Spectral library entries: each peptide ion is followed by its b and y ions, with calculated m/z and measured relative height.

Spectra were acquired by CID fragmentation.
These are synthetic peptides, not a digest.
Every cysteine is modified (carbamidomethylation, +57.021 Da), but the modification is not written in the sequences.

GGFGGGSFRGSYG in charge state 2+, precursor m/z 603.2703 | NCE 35
239.10 35 y2
262.12 12 b3
319.14 18 b4
326.13 4 y3
343.67 4 y6^2
376.16 12 b5
383.16 9 y4
387.18 2 y7^2
412.20 18 b9^2
415.69 16 y8^2
433.18 12 b6
444.20 4 y9^2
472.71 25 y10^2
484.22 21 b11^2
520.22 9 b7
539.26 40 y5
546.25 89 y11^2
565.75 100 b12^2
574.76 16 y12^2
667.28 4 b8
686.33 51 y6
773.36 42 y7
823.38 42 b9
830.38 54 y8
880.41 14 b10
887.40 77 y9
944.42 84 y10
967.44 77 b11

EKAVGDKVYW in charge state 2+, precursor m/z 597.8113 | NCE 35
205.10 59 y1
243.14 3 b5^2
258.14 27 b2
329.18 32 b3
368.16 61 y2
384.19 2 y6^2
414.23 1 b8^2
428.25 26 b4
467.23 9 y3
469.24 13 y8^2
485.27 5 b5
495.77 86 b9^2
533.29 53 y9^2
710.35 16 y5
728.39 11 b7
767.37 100 y6
827.46 24 b8
866.44 61 y7
937.48 96 y8
990.53 69 b9

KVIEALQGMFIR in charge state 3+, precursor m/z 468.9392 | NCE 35
171.13 2 b3^2
175.12 12 y1
218.14 2 y3^2
228.17 6 b2
271.17 3 b5^2
283.66 9 y4^2
288.20 15 y2
312.17 14 y5^2
327.71 30 b6^2
341.25 11 b3
376.20 45 y6^2
391.74 48 b7^2
420.25 17 b8^2
432.74 18 y7^2
435.27 52 y3
485.77 18 b9^2
532.78 10 y9^2
541.33 54 b5
559.31 7 b10^2
566.31 22 y4
589.32 6 y10^2
615.85 7 b11^2
623.33 100 y5
638.86 16 y11^2
654.42 51 b6
751.39 19 y6
782.48 10 b7
839.50 6 b8

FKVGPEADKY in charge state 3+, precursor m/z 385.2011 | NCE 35
155.59 2 y2^2
182.08 9 y1
213.11 2 y3^2
216.63 1 b4^2
248.62 11 y4^2
265.16 13 b5^2
276.17 31 b2
310.18 8 y2
313.15 22 y5^2
329.68 38 b6^2
361.67 44 y6^2
365.20 26 b7^2
375.24 27 b3
390.18 2 y7^2
422.71 5 b8^2
425.20 18 y3
432.26 12 b4
439.72 100 y8^2
486.76 12 b9^2
496.24 73 y4
503.76 79 y9^2
529.31 2 b5
625.28 9 y5
658.36 5 b6
722.34 2 y6
779.36 4 y7

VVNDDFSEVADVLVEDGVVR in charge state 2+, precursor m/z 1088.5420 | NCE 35
373.26 3 y3
428.21 1 b4
430.28 13 y4
543.24 8 b5
545.30 18 y5
586.32 2 y11^2
674.35 72 y6
690.31 9 b6
700.38 8 y13^2
743.89 5 y14^2
773.42 68 y7
777.34 5 b7
817.43 3 y15^2
886.50 100 y8
906.38 20 b8
932.45 10 y17^2
985.57 25 y9
989.47 20 y18^2
1005.45 27 b9
1039.01 10 y19^2
1076.49 13 b10
1100.59 45 y10
1171.63 75 y11
1191.52 17 b11
1270.70 40 y12
1290.58 33 b12
1399.74 11 y13
1403.67 27 b13
1486.77 20 y14
1502.74 25 b14
1631.78 10 b15
1633.84 9 y15
1746.81 5 b16
1748.87 4 y16
1803.83 2 b17